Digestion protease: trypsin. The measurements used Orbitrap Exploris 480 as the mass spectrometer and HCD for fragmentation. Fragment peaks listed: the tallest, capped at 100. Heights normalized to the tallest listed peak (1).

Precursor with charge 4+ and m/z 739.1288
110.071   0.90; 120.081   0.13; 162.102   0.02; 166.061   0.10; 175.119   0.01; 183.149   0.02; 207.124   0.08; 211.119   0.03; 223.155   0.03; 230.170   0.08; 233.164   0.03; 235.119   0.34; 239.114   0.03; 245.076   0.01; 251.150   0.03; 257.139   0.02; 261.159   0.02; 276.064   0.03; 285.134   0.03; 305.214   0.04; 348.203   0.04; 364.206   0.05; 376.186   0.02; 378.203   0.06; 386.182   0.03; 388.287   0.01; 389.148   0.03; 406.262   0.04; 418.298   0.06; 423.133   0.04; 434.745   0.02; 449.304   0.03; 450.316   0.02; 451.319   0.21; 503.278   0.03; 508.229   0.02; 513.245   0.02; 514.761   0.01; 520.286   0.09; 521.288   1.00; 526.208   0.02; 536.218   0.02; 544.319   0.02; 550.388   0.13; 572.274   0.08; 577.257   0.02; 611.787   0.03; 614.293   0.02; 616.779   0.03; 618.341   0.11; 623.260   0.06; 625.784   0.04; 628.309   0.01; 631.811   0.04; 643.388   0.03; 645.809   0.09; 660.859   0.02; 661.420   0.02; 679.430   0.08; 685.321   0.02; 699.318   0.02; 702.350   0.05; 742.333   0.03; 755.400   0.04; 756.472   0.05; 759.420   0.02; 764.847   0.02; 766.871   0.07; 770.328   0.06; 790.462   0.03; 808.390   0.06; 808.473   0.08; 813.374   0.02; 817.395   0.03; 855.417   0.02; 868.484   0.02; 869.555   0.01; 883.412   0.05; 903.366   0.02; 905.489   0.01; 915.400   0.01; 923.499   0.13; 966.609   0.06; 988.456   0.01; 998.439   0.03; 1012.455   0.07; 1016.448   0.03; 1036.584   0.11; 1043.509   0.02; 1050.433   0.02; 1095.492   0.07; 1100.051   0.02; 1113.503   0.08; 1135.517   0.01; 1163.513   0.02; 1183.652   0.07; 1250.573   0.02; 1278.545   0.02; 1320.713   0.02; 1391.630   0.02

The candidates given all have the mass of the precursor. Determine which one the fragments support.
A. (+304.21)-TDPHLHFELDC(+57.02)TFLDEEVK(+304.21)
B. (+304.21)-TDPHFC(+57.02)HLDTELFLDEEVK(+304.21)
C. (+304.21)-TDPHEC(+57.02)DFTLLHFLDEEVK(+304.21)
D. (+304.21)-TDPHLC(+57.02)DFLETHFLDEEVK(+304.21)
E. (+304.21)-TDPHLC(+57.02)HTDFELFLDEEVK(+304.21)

Final answer: D, (+304.21)-TDPHLC(+57.02)DFLETHFLDEEVK(+304.21). How many b and y ions does each candidate match? 17 for A, 14 for B, 16 for C, 24 for D and 18 for E.

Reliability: confident, 99%
Fragment assignments: 110.07 is immonium H; 120.08 is immonium F; 207.12 is int(PH-CO); 211.12 is int(TH-CO); 223.16 is int(HL-CO); 233.16 is int(FL-CO); 235.12 is int(PH); 239.11 is int(TH); 245.08 is int(DE); 251.15 is int(HL); 257.14 is int(HF-CO); 261.16 is int(FL); 276.06 is int(C(+57.02)D); 285.13 is int(HF); 305.21 is tag ion; 348.20 is int(PHL); 376.19 is int(DFL); 378.20 is b4^2+; 386.18 is int(THF); 389.15 is int(LC(+57.02)D); 406.26 is b1; 423.13 is int(C(+57.02)DF); 434.75 is b5^2+; 451.32 is y1; 503.28 is b2-H2O; 513.25 is int(HFLD); 514.76 is b6^2+; 521.29 is b2; 526.21 is int(HLC(+57.02)D); 536.22 is int(LC(+57.02)DF); 550.39 is y2; 572.27 is b7^2+; 618.34 is b3; 623.26 is int(PHLC(+57.02)D); 645.81 is b8^2+; 660.86 is y8^2+; 661.42 is y3-H2O; 679.43 is y3; 702.35 is b9^2+; 755.40 is b4; 766.87 is b10^2+; 770.33 is int(PHLC(+57.02)DF); 790.46 is y4-H2O; 808.39 is b11-H2O^2+; 808.47 is y4; 817.40 is b11^2+; 868.48 is b5; 905.49 is y5-H2O; 923.50 is y5; 1036.58 is y6; 1043.51 is y14^2+; 1100.05 is y15^2+; 1183.65 is y7; 1320.71 is y8